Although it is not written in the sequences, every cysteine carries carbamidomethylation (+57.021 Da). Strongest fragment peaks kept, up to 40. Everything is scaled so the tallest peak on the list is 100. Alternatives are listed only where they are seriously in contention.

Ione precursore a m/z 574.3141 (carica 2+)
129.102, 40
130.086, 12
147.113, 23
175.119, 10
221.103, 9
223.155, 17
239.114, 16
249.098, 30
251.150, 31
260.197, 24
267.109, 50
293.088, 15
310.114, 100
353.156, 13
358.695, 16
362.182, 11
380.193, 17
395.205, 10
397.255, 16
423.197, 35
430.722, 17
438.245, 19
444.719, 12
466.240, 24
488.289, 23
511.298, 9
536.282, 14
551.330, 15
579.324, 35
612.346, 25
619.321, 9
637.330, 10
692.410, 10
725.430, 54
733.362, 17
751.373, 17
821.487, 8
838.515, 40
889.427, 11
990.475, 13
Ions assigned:
* 129.102 = y1-H2O
* 130.086 = y1-NH3
* 147.113 = y1
* 223.155 = int. HL-CO
* 251.150 = int. HL
* 260.197 = y2
* 310.114 = b2
* 353.156 = int. TNH
* 395.205 = a3
* 397.255 = y3
* 423.197 = b3
* 444.719 = b7++
* 466.240 = int. LTNH
* 488.289 = y8++
* 511.298 = y4
* 536.282 = b4
* 612.346 = y5
* 619.321 = b5-H2O
* 637.330 = b5
* 725.430 = y6
* 733.362 = b6-H2O
* 751.373 = b6
* 821.487 = y7-NH3
* 838.515 = y7
Plausible peptides:
* [Carbamyl]-EHLLTNHLK	very strong
Elemental formula: C50H82N16O15; Monoisotopic mass: 1146.6146 Da; Protein's organism: Homo sapiens; Neutral mass: 1146.614 Da

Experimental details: The origin of the sample is Homo sapiens. Sample conditions: clinical group: histologically normal; time: adult; material: CD4+ T cells; extract: basic reversed-phase peptide fractionation; method: basic reversed-phase fractionation, LTQ Orbitrap Elite; fraction: 05. Protease: trypsin. The fragments were produced by HCD.